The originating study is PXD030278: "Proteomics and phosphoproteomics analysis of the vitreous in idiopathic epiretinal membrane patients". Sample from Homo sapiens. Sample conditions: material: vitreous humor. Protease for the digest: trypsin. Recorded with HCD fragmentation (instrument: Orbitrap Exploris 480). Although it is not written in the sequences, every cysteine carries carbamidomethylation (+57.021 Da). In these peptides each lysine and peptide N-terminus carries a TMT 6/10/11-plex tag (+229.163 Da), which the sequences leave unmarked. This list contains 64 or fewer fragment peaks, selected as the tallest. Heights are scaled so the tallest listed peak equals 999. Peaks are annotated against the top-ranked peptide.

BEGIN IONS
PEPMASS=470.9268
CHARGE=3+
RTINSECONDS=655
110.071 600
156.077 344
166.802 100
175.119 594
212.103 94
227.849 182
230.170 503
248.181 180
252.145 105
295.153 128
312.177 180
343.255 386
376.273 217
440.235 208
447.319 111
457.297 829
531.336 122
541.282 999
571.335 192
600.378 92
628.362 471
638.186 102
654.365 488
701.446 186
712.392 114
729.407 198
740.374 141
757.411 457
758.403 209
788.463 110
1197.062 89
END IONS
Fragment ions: 175.119 (y1+); 312.177 (y2+); 440.235 (y3+); 541.282 (y4+); 654.365 (y5+); 343.255 (b1+); 457.297 (b2+); 571.335 (b3+); 628.362 (b4+); 757.411 (b5+); 295.153 (y2-NH3+); 740.374 (b5-NH3+); 729.407 (a5+); 110.071 (immonium H); 230.170 (intact tag)
Sequences that fit:
- LNNGEITQHR (prob. 0.99)
Modified residues: only the fixed ones; Elemental formula: C56[13C]4H100N19[15N]O19; Calculated mass: 1409.7578 Da; Matched intensity: 73%; Bonds covered: 9 of 9; Protein match: C4b-binding protein alpha chain (C4BPA, P04003); Location: 370-379; Taxon: Homo sapiens; Observed mass: 1409.759 Da; Stretches of unproven order: none